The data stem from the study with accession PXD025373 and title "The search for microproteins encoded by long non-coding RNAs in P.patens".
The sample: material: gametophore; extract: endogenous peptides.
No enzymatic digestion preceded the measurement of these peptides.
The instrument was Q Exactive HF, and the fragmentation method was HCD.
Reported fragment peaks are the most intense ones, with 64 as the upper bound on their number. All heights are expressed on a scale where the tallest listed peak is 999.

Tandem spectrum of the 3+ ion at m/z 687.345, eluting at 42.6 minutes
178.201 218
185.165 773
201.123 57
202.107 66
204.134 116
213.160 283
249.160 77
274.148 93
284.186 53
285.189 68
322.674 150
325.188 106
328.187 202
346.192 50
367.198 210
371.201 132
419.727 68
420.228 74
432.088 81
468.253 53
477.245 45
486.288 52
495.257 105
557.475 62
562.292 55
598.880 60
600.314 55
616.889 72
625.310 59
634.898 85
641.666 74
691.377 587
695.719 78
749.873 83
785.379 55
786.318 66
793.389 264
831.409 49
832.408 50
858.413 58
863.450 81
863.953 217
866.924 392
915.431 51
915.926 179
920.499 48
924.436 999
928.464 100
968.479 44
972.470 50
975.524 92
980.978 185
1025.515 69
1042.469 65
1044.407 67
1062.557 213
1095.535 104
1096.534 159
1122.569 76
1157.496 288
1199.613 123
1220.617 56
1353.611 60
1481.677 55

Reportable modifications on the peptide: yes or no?
No, none.

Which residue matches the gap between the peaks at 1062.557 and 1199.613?
With a residue mass of 137.059, histidine (H) matches the gap of 137.056.

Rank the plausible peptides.
VLDFSNNAHSGNIPVQYGK
Certainty: 99%

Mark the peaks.
924.436 -> y17++, 185.165 -> a2, 691.377 -> y6, 866.924 -> y16++, 213.160 -> b2, 793.389 -> y15++, 1062.557 -> y10, 367.198 -> y3, 328.187 -> b3, 980.978 -> y18++, 915.926 -> y17-NH3++, 1199.613 -> y11, 204.134 -> y2, 325.188 -> internal-NIP, 495.257 -> y4, 975.524 -> y9, 749.873 -> y14++, 858.413 -> y16-NH3++, 600.314 -> y11++, 562.292 -> b5, 915.431 -> y17-H2O++, 972.470 -> y18-NH3++, 346.192 -> y6++, 477.245 -> y4-H2O

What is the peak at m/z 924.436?
m/z 924.436 = y17++; the last 17 residues (DFSNNAHSGNIPVQYGK), charge 2+.

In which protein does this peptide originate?
Leucine-rich repeat-containing N-terminal plant-type domain-containing protein (LOC112273894, A0A7I4CB87), residues 276 to 294.